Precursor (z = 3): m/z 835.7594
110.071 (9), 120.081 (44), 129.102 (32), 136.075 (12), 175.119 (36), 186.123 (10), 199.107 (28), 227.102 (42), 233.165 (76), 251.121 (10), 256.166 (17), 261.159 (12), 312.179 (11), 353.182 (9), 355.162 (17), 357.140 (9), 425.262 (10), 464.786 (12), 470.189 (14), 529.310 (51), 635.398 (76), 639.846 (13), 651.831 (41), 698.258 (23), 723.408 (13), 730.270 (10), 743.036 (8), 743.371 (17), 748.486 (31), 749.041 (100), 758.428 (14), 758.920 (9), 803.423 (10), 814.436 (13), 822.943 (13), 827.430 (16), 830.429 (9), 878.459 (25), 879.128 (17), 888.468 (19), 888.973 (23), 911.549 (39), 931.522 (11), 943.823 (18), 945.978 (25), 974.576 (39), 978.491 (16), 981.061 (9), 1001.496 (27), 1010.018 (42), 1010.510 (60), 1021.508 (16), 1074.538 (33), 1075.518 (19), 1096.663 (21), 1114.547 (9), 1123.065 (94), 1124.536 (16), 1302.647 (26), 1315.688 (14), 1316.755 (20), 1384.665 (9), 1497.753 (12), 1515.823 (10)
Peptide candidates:
#1 FIPEQDMEAQGYGKYLPLLHR [very high, 99%]
Modified residues: none
Molecular formula: C115H173N29O32S
Precursor error: +1.7 ppm
Bonds covered: 15 of 20
Source protein: Multifunctional fusion protein (msrB, B2UQK3)
Residues: 345-365
Taxon: Akkermansia muciniphila
Fragment assignments: 175.12 (y1), 312.18 (y2), 425.26 (y3), 635.40 (y5), 748.49 (y6), 911.55 (y7), 1096.66 (y9), 1316.76 (y11), 1515.82 (y13), 758.43 (y13(2+)), 822.94 (y14(2+)), 888.47 (y15(2+)), 945.98 (y16(2+)), 1010.02 (y17(2+)), 1074.54 (y18(2+)), 1123.07 (y19(2+)), 749.04 (y19(3+)), 261.16 (b2), 814.44 (y14-17(2+)), 1001.50 (y17-17(2+)), 1114.55 (y19-17(2+)), 233.17 (a2), 186.12 (int(GK)), 199.11 (int(PE-28)), 227.10 (int(PE)), 355.16 (int(PEQ)), 470.19 (int(PEQD)), 730.27 (int(PEQDME)), 110.07 (imm H), 120.08 (imm F), 136.08 (imm Y), 888.97 (y15(2+) iso1), 1010.51 (y17(2+) iso1)

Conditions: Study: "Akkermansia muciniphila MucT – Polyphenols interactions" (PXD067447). This sample is of Akkermansia muciniphila ATCC BAA-835 origin. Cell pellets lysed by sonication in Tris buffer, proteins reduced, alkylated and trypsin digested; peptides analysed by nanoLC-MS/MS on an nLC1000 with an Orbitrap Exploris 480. The sample: strain: MucT (ATCC BAA-835); material: cells; medium: basal medium; treatment: vehicle control; time: 21 h. The protease used was trypsin. These are HCD spectra acquired on Orbitrap Exploris 480.